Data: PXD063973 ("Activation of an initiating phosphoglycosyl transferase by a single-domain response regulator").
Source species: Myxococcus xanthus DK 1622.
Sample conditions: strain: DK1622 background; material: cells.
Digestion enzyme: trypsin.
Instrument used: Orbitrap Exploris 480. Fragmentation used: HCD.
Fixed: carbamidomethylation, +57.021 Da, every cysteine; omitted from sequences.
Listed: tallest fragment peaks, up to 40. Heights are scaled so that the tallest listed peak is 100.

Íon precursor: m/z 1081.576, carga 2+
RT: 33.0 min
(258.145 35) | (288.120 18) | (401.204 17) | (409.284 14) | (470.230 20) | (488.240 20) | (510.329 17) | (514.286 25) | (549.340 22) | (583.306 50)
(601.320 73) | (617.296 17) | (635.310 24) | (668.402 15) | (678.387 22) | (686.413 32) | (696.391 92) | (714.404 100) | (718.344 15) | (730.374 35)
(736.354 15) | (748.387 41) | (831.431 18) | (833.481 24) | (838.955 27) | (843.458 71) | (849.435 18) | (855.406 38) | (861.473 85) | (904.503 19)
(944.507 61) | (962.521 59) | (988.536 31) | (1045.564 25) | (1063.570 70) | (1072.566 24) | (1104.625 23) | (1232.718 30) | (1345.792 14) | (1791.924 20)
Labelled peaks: b3 at 258.145, y15²⁺ at 838.955, y8 at 904.503, y17-NH3²⁺ at 944.507, y18²⁺ at 988.536, parent-H2O²⁺ at 1072.566, y10 at 1104.625, y11 at 1232.718, y12 at 1345.792, y16 at 1791.924
Likeliest peptide: SVAIDSDEIKTVLTETELAK
Confidence: fairly confident
Modifications: none; Species: Myxococcus xanthus; Order taken from the database: S1-V2, S6-E8, T11-V12, L13-K20